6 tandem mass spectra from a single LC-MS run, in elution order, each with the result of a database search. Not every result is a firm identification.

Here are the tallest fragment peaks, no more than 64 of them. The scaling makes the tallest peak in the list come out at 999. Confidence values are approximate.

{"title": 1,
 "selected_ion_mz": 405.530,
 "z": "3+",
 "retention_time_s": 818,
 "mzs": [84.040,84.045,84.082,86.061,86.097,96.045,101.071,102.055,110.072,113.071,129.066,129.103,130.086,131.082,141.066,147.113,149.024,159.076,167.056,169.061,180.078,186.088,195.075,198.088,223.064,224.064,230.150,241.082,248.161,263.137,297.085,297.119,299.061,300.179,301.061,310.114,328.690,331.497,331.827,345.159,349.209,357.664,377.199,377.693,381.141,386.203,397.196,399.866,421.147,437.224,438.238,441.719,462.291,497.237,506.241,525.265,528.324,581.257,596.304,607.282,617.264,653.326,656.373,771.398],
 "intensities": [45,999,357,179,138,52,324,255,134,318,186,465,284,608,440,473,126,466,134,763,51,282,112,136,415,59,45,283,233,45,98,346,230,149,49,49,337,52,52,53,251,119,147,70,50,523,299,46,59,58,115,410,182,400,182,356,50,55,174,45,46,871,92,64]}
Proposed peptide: EGQEN[Deamidated]GHITTK
Estimated probability: 90%
Close rivals: -
Precursor neutral mass: 1213.568 Da; Residues whose order the peaks leave open: E1-E4
Ions assigned: imm(E-H2O) 84.045, b2-H2O 169.061, y7^2 386.203, y1 147.113, a2 159.076, y1-H2O 129.103, y8-H2O^2 441.719, imm(K-NH3) 84.082, b3-H2O 297.119, y6^2 328.690, imm(Q) 101.071, y1-NH3 130.086, a1 102.055, y3 349.209, y2 248.161, y4 462.291, y9-NH3^2 506.241, y5^2 300.179, y7-H2O^2 377.199, imm(L/I) 86.097, imm(H) 110.072, y6 656.373, y7-NH3^2 377.693, y7 771.398, internal N[Deamidated]GH 310.114, y2-H2O 230.150

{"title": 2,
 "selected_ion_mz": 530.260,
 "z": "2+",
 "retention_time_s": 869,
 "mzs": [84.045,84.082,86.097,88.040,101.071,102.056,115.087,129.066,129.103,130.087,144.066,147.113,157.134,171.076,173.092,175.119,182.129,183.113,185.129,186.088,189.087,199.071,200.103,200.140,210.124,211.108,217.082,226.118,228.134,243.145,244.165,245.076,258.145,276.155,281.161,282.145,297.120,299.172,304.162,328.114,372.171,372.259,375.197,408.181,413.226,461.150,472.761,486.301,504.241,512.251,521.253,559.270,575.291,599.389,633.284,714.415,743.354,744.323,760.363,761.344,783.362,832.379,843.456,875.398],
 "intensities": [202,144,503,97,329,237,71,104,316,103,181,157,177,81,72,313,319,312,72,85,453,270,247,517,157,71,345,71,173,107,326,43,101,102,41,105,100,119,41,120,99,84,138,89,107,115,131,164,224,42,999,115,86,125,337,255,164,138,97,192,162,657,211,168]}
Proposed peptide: QVAQQ[Deamidated]EAER
Estimated probability: 90%
Close rivals: -
Precursor neutral mass: 1058.505 Da; Residues whose order the peaks leave open: Q1-V2
Ions assigned: p-H2O^2 521.253, y7 832.379, a2 200.140, y5 633.284, a1 101.071, y1 175.119, imm(E) 102.056, y4 504.241, imm(E-H2O) 84.045, y6 761.344, b2 228.134, b2-H2O 210.124, y3 375.197, y6-NH3 744.323, b3 299.172, b3-NH3 282.145, y6-H2O^2 372.171, y7-NH3^2 408.181, b2-NH3 211.108, b3-H2O 281.161, y2 304.162

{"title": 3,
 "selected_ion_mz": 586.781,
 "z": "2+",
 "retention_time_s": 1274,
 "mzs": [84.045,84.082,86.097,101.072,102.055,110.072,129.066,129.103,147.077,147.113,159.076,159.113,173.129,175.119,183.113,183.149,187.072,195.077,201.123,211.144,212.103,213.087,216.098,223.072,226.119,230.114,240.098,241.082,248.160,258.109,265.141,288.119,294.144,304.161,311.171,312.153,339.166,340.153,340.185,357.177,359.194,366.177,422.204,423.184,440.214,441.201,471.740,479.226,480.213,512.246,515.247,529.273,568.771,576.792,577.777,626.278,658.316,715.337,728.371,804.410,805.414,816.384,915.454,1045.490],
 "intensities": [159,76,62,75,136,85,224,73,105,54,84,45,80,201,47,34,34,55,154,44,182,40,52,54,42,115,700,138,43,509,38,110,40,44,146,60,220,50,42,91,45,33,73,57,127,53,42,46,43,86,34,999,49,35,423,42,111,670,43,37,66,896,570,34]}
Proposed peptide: QQ[Deamidated]VTGEPQER
Estimated probability: 70%
Close rivals: Q[Deamidated]QVTGEPQER (prob. 25%)
These differ only in where the modification sits.
Precursor neutral mass: 1171.547 Da
Ions assigned (first sequence): y4 529.273, y7 816.384, b2-H2O 240.098, y6 715.337, y8 915.454, b2 258.109, p-H2O^2 577.777, b3-H2O 339.166, y1 175.119, imm(E-H2O) 84.045, internal VT 201.123, b2-NH3 241.082, imm(E) 102.055, b4-H2O 440.214, a2 230.114, y5 658.316, internal TGE 288.119, b3 357.177, y4-NH3 512.246, internal TG 159.076, internal VT-CO 173.129, a1 101.072, b4-NH3 441.201, b3-NH3 340.153, internal VT-H2O 183.113, y2 304.161, internal PQ 226.119, b6-H2O 626.278, internal GE 187.072, b5 515.247

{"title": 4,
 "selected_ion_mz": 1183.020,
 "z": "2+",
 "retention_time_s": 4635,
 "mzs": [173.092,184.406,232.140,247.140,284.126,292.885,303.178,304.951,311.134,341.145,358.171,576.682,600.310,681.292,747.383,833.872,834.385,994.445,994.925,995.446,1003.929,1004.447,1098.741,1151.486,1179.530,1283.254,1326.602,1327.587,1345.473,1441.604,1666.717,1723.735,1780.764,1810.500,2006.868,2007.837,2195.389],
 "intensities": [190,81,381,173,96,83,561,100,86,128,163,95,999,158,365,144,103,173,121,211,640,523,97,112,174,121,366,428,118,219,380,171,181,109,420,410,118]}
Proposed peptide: TAGQPEGGPGADFGQSC[Carbamidomethyl]FPAEAGR isolated at M+1
Estimated probability: 90%
Close rivals: -
Precursor neutral mass: 2364.025 Da (M+1 peak); Residues whose order the peaks leave open: T1-A2, G3-Q4, P5-E6, P9-A11, G14-Q15, S16-C17, P19-E21, G23-R24
Ions assigned: y6 600.310, y20^2 1003.929, y3 303.178, y20 2006.868, y2 232.140, y16 1666.717, y12 1326.602, y7 747.383, y13 1441.604, y9 isotope 995.446, b2 173.092, y18 1780.764, y11 1179.530, y9 994.445, y17 1723.735, b4 358.171, b8-NH3 681.292, y16^2 833.872, b4-NH3 341.145, y20-H2O^2 994.925, b10-H2O 834.385, internal PEG 284.126

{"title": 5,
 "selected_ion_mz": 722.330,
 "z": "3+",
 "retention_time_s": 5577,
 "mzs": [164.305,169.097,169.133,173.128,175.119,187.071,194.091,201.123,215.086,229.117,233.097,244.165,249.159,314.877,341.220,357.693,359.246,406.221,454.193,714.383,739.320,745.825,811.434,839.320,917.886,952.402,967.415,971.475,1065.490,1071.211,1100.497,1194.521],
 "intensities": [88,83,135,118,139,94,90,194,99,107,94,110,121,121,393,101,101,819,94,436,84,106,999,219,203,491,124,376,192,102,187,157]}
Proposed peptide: NDIHEDN[Deamidated]LLEC[Carbamidomethyl]PPEELAR
Estimated probability: 45%
Close rivals: N[Deamidated]DIHEDNLLEC[Carbamidomethyl]PPEELAR (prob. 45%)
These differ only in where the modification sits.
Precursor neutral mass: 2163.968 Da
Ions assigned (first sequence): y7 811.434, y7^2 406.221, b8 952.402, y6 714.383, y8 971.475, b7 839.320, internal DI-CO 201.123, b9 1065.490, y9 1100.497, b10 1194.521, y1 175.119, internal DI 229.117, y3 359.246, y6^2 357.693

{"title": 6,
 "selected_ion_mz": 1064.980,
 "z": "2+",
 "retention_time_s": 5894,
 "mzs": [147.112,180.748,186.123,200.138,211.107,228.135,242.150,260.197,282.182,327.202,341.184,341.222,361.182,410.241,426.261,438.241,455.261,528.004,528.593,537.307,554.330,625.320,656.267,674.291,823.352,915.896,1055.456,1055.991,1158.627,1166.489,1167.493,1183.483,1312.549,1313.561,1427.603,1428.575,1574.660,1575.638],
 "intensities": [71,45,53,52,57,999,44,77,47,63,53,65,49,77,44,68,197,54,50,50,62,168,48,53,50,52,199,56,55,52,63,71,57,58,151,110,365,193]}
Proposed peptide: VQLNVFDEQ[Deamidated]GEEDSYDLK
Estimated probability: 90%
Close rivals: VQLNVFDEQGEEDSYDLK isolated at M+1 (prob. 5%)
Precursor neutral mass: 2127.945 Da; Residues whose order the peaks leave open: V1-Q2, D7-Q9, G10-D13, S14-D16
Ions assigned (first sequence): b2 228.135, b14-NH3 1574.660, y9 1055.456, b4 455.261, y13 1575.638, y5 625.320, y12 1428.575, y2 260.197, y1 147.112, b3 341.222, y10-H2O isotope 1167.493, internal LNV 327.202, b5 554.330, b2-NH3 211.107, a2 200.138, y10-H2O 1166.489, b5-NH3 537.307, internal QL 242.150

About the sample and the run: Source species: Homo sapiens. Proteomic profiling of human erythropoiesis, with erythroid cells differentiated in culture from umbilical cord blood progenitors and sampled at seven stages of differentiation. Proteins were quantified label-free across the differentiation time course. Erythroid cells differentiated in vitro from cord blood; protein digestion and label-free LC-MS/MS on a Q Exactive. Sample conditions: material: cord blood-derived erythroid cells; method: label-free, Q Exactive. For digestion, trypsin was used. The peptide ions were fragmented by HCD.